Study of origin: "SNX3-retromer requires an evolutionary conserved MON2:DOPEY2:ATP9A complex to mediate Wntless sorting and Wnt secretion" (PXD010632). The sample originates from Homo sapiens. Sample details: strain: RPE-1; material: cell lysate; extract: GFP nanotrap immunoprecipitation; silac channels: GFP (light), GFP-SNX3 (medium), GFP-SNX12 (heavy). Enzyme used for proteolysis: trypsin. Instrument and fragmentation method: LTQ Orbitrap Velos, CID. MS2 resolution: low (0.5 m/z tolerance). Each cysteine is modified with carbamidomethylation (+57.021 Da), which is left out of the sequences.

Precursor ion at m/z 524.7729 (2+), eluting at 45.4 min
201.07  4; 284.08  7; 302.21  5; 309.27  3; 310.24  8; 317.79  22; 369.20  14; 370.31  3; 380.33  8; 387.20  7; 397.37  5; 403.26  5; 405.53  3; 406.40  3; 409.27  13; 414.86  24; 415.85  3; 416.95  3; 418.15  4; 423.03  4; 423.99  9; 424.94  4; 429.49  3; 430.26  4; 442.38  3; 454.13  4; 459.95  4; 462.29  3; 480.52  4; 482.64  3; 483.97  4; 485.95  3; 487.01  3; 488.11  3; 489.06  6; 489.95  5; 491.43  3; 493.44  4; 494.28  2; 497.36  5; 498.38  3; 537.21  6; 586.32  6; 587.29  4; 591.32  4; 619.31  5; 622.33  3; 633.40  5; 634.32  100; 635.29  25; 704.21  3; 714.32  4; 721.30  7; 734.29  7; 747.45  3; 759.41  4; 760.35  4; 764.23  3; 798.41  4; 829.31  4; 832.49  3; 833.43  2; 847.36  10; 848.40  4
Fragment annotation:
* 634.32 = y5
* 635.29 = y5 iso1
* 317.79 = y5++
* 409.27 = y3
* 310.24 = y2
* 284.08 = b3-H2O
* 721.30 = b7-H2O
* 537.21 = y4
* 302.21 = b3
* 747.45 = y6
* 622.33 = b6-H2O
Interpretation: EGDLPQVER[Label:13C(6)] - 99%
PTMs: a heavy SILAC label on R9
Chemical formula: C37[13C]6H71N13O17
Mass error: +1.9 ppm
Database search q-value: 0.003
Measured neutral mass: 1047.531 Da